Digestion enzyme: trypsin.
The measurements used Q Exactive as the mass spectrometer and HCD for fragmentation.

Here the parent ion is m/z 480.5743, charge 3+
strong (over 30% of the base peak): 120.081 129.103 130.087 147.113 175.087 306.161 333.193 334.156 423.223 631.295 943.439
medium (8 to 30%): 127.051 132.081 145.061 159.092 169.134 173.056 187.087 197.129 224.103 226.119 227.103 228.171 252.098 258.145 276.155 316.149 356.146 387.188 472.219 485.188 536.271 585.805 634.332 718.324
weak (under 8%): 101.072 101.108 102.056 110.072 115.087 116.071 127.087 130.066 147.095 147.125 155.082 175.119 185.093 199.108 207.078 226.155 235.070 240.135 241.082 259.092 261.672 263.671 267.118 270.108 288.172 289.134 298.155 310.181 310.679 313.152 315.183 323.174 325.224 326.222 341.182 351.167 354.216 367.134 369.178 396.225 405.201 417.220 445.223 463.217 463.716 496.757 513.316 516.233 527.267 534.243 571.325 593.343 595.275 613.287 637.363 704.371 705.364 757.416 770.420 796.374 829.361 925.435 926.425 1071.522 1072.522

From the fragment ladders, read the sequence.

The precursor ion at m/z 480.5743 carries charge 3+, so its neutral mass is 1438.701 Da.

y ions, from the C-terminus, starting at water plus a proton (19.018):
y1 147.113: +128.095 = K
y2 276.155: +129.042 = E
y3 405.201: +129.046 = E
y4 534.243: +129.042 = E
y5 631.295: +97.052 = P
y6 718.324: +87.029 = S
y8 943.439: +225.115 = possibly P + Q
Interval from the last y ion to the full peptide (MH+): 496.27 = a gap, not read here

Take a proton (1.007) as the start and read the b series from the N-terminus:
b2 173.056: +172.049 = possibly D + G
b3 270.108: +97.052 = P
b4 369.178: +99.070 = V

Given the precursor mass, the b ion at 369.178 and the y ion at 943.439 break bonds that are 128.10 apart: K

Combined: <gap 172.049>PVK<gap 225.115>SPEEEK. These steps give only the mass of each gap.

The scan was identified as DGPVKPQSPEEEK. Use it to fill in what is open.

172.049: DG, 172.048 by calculation
225.115: PQ, 225.111 by calculation
The peptide's calculated mass is 1438.694 Da.

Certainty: 0.99
Fragment assignments: {"101.072": "imm Q", "101.108": "imm K", "102.056": "imm E", "129.103": "y1-H2O", "130.066": "y2-NH3^2+", "130.087": "y1-NH3", "145.061": "a2", "147.113": "y1", "173.056": "b2", "240.135": "b5-H2O^2+", "252.098": "b3-H2O", "258.145": "y2-H2O", "270.108": "b3", "276.155": "y2", "313.152": "int PQS", "316.149": "y5^2+", "325.224": "int PVK", "341.182": "a4", "351.167": "b4-H2O", "354.216": "int KPQ", "356.146": "int PEE", "369.178": "b4", "387.188": "y3-H2O", "405.201": "y3", "423.223": "y11^3+", "445.223": "b9-NH3^2+", "463.217": "y8-H2O^2+", "472.219": "y8^2+", "485.188": "int PEEE", "516.233": "y4-H2O", "527.267": "y9-H2O^2+", "534.243": "y4", "536.271": "y9^2+", "585.805": "y10^2+", "613.287": "y5-H2O", "631.295": "y5", "634.332": "y11^2+", "704.371": "b7-H2O", "705.364": "b7-NH3", "718.324": "y6", "829.361": "y7-NH3", "925.435": "y8-H2O", "943.439": "y8"}